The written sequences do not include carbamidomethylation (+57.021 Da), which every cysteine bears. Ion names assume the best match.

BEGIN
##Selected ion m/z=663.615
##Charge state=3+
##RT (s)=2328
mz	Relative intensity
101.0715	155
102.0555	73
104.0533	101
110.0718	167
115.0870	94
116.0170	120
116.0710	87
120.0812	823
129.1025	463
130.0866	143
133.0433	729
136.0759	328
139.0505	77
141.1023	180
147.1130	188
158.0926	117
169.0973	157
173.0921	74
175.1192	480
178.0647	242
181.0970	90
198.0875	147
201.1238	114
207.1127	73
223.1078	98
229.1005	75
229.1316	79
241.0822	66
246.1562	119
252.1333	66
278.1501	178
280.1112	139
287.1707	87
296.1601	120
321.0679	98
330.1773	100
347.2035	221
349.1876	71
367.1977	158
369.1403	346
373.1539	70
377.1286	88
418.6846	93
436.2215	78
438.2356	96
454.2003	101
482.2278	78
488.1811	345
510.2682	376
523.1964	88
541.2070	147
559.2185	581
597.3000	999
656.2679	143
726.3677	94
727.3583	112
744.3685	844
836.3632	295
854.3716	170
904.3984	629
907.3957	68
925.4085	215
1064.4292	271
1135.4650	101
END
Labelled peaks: 175.1192 is y1, 246.1562 is y2, 347.2035 is y3, 510.2682 is y4, 597.3000 is y5, 744.3685 is y6, 904.3984 is y7, 1064.4292 is y8, 1135.4650 is y9, 169.0973 is b2, 559.2185 is b6, 656.2679 is b7, 854.3716 is b9, 925.4085 is b10, 158.0926 is y1-NH3, 229.1316 is y2-NH3, 330.1773 is y3-NH3, 541.2070 is b6-H2O, 836.3632 is b9-H2O, 907.3957 is b10-H2O, 141.1023 is a2, 173.0921 is internal-TA, 229.1005 is internal-PM, 278.1501 is internal-PPT-H2O, 296.1601 is internal-PPT, 321.0679 is internal-CC, 367.1977 is internal-PPTA, 373.1539 is internal-PMGS, 488.1811 is internal-PMGSD, 104.0533 is imm(M), 120.0812 is imm(F), 133.0433 is imm(C(cam)), 136.0759 is imm(Y)
Peptide call: APMGSDPPTACCFSYTAR
Confidence: 99%
Share of listed intensity explained: 70%
Neutral mass: 1987.823 Da

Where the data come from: The sample originates from Homo sapiens. Fragmentation type: HCD.